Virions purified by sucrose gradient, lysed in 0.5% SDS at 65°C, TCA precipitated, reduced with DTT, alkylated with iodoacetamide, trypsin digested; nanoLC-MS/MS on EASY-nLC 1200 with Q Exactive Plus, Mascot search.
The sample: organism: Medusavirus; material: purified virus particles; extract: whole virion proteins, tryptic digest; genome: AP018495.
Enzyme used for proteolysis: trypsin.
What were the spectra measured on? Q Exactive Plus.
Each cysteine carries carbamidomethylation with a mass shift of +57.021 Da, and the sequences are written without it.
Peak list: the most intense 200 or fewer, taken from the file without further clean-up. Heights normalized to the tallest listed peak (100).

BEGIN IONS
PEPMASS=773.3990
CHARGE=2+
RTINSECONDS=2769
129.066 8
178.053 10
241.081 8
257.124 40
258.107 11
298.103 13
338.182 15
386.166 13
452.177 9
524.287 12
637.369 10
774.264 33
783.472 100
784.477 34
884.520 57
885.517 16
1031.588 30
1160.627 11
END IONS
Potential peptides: {"AGQEEFTPGQAAVLK": "90%"}
Modifications: none | Molecular formula: C68H108N18O23 | Calculated mass: 1544.7835 Da | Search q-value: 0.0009 | Residues the ladder does not order: A1-G2, P8-K15
Labelled peaks: 783.472 = y8 | 884.520 = y9 | 1031.588 = y10 | 1160.627 = y11 | 129.066 = b2 | 257.124 = b3 | 386.166 = b4 | 258.107 = int QE | 784.477 = y8 13C | 885.517 = y9 13C